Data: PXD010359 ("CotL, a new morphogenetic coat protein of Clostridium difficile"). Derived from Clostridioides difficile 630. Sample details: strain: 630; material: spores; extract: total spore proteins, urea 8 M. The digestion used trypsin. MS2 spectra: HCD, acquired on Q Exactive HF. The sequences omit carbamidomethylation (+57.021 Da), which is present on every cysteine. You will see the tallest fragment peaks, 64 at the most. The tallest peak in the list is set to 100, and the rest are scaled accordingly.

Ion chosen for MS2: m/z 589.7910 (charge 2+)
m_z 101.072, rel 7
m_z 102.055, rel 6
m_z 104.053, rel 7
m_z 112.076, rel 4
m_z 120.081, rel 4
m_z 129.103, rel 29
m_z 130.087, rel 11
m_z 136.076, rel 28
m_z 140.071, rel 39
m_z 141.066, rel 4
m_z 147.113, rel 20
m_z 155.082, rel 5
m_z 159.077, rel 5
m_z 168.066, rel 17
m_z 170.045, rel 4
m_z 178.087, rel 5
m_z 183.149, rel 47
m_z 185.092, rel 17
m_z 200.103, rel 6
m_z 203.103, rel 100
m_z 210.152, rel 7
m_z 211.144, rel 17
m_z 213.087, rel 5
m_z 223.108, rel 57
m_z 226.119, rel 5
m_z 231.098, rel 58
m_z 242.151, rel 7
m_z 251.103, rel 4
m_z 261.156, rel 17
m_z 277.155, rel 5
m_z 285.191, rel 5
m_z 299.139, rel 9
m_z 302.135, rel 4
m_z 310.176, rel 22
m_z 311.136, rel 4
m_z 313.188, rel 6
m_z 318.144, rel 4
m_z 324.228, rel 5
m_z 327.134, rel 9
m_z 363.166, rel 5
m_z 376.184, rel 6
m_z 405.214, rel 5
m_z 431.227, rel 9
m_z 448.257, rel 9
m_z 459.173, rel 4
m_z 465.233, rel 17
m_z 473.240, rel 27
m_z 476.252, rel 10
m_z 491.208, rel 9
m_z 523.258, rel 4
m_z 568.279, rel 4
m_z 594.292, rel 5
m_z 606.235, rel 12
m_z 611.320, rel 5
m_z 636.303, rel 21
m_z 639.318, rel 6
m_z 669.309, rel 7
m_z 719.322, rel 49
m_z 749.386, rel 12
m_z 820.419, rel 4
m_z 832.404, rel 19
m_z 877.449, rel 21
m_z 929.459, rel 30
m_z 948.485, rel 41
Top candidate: TEAGALYYYK
Assignment confidence: 0.99
Modified residues: none
Theoretical neutral mass: 1177.5655 Da
Mass error: +1.6 ppm
Cleavages seen: 8 of 9
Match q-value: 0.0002
From protein: Transcriptional regulator, TRAP family (CD630_31580, Q184Z7)
Protein positions: 64-73
Species: Clostridioides difficile
Measured neutral mass: 1177.567 Da
Residues whose order the peaks leave open: T1-E2
Ions assigned: 147.113 -> y1; 310.176 -> y2; 473.240 -> y3; 636.303 -> y4; 749.386 -> y5; 820.419 -> y6; 877.449 -> y7; 948.485 -> y8; 231.098 -> b2; 302.135 -> b3; 129.103 -> y1-H2O; 130.087 -> y1-NH3; 213.087 -> b2-H2O; 203.103 -> a2; 200.103 -> int(AGA); 242.151 -> int(GAL); 313.188 -> int(AGAL); 405.214 -> int(GALY); 102.055 -> imm(E); 136.076 -> imm(Y)
Looks chimeric with: SYPILDDDNK/2 at m/z 590.28, with 251.103 -> b2; 261.156 -> y2; 376.184 -> y3; 491.208 -> y4; 606.235 -> y5; 719.322 -> y6; 832.404 -> y7; 929.459 -> y8